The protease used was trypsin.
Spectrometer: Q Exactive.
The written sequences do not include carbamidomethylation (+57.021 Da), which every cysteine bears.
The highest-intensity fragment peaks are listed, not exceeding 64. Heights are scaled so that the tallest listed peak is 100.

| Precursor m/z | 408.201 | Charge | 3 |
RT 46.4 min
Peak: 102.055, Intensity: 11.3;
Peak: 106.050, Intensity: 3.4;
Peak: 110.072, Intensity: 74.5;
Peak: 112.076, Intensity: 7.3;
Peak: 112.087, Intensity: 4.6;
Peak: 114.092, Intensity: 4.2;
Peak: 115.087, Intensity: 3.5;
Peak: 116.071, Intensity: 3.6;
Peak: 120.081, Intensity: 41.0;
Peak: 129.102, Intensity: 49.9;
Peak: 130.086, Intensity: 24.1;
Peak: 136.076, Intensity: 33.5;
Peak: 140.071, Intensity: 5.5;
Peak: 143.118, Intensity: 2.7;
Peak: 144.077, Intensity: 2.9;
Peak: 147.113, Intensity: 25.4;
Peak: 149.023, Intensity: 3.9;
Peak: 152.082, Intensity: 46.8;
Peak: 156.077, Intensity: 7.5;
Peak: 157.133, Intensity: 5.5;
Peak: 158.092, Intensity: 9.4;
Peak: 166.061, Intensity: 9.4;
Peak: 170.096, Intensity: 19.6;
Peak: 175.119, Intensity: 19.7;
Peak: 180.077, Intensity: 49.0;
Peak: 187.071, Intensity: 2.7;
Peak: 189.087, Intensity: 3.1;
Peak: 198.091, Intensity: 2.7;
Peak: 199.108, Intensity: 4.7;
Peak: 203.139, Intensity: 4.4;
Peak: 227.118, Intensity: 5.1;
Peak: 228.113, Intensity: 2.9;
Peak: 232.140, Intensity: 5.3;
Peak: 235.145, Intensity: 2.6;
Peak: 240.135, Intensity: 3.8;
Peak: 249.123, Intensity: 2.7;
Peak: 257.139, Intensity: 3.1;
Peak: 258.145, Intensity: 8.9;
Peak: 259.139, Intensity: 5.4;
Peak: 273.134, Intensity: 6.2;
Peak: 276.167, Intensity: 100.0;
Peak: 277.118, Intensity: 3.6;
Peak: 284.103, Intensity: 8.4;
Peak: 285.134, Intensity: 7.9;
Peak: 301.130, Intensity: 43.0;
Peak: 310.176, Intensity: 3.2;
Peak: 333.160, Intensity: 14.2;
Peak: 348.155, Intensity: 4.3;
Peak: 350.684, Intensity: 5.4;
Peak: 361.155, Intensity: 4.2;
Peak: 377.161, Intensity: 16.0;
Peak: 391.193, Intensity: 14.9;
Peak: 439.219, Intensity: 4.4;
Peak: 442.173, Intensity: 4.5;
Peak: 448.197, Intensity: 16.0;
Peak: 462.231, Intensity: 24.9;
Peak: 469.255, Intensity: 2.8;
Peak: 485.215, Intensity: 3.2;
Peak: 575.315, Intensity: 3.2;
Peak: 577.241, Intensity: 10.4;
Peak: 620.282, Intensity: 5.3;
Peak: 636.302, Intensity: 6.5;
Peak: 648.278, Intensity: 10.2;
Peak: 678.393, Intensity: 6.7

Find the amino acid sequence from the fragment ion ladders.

The precursor, m/z 408.201 with charge state 3+, has neutral mass 1221.581 Da.

Reading from the C-terminal end, the y series starts at water plus a proton (19.018):
y1 175.119: +156.101 = R
y2 276.167: +101.048 = T
y3 391.193: +115.026 = D
y4 462.231: +71.038 = A
y5 575.315: +113.084 = L/I
Difference between MH+ and the last y ion: 647.27 = a stretch that the mass alone does not identify

Beginning at a proton (1.007), read the b ions from the N-terminus:
b2 301.130: +300.123 = a gap, perhaps H + Y, or N + W
b3 448.197: +147.067 = F
b4 577.241: +129.044 = E
b5 648.278: +71.037 = A

From these steps alone: <300.123>FEALADTR. L stands for leucine or isoleucine, which have the same mass.

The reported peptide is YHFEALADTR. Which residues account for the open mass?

300.123: YH, 300.122 by calculation
Its calculated mass is 1221.578 Da, and the precursor gives 1221.581.

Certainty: 99%
Annotation: y1 +R (175.119) | y2 +T (276.167) | y3 +D (391.193) | y4 +A (462.231) | y5 +L (575.315) | b2 +YH (301.130) | b3 +F (448.197) | b4 +E (577.241) | b5 +A (648.278) | y1-NH3 (158.092) | y2-NH3 (259.139) | a2 (273.134) | a5 (620.282) | AD internal (187.071) | FE-CO internal (249.123) | HF-CO internal (257.139) | FE internal (277.118) | HF internal (285.134) | FEA internal (348.155) | HFEA internal (485.215) | E immonium (102.055) | H immonium (110.072) | R-NH3 immonium (112.087) | F immonium (120.081) | Y immonium (136.076)